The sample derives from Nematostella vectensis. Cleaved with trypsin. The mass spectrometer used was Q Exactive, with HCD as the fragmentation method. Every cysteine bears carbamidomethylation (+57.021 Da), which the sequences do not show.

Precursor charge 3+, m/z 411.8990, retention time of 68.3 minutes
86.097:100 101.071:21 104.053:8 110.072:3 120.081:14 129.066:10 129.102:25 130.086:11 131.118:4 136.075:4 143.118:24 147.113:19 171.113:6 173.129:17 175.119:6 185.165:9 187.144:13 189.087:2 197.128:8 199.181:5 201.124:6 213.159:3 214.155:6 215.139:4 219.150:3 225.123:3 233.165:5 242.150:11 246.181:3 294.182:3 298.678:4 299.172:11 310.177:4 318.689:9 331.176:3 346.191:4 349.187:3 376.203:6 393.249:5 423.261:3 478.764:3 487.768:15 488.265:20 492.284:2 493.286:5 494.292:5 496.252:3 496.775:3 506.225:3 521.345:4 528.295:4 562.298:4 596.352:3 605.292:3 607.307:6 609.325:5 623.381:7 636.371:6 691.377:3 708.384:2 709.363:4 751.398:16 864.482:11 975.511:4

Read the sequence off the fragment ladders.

The precursor at m/z 411.8990 with charge 3+ has a neutral mass of 1232.675 Da.

y fragments, read from the C-terminus, starting with one water and one proton (19.018):
y1 147.113: +128.095 = K
y2 246.181: +99.068 = V
y3 393.249: +147.068 = F
y4 521.345: +128.096 = K
y5 636.371: +115.026 = D
y6 751.398: +115.027 = a gap consistent with D
y7 864.482: +113.084 = L/I
MH+ - last y ion: 369.20 = unidentified residues

b fragments, read from the N-terminus, starting with one proton (1.007):
b ion 129.066: +128.059 = possibly Q, or A + G
b ion 242.150: +113.084 = L/I

b 242.150 plus y 864.482 differs from the neutral mass plus two protons by 128.06 = Q

That gives [128.059]LQL[115.027]DKFVK; these steps do not settle the rest. L is written for L/I.

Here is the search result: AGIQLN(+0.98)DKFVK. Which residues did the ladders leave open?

128.059 = AG (calculated 128.059)
115.027 = N(+0.98) (calculated 115.027)
Peptide mass: 1232.676 Da (calculated).

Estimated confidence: firm, 99%
Fragment assignments:
imm L/I: 86.097
y1-H2O: 129.102
internal GI-CO: 143.118
a2: 101.071
y8-NH3++: 488.265
y1: 147.113
y6: 751.398
y8-H2O++: 487.768
imm F: 120.081
internal GIQ: 299.172
y1-NH3: 130.086
b3: 242.150
y7: 864.482
b2: 129.066
y5++: 318.689
y3++: 197.128
y5: 636.371
y6++: 376.203
internal GI: 171.113
a3: 214.155
y3: 393.249
y4: 521.345
y8-NH3: 975.511
y5-NH3++: 310.177
internal N(+0.98)DKF: 506.225
y2: 246.181
y8++: 496.775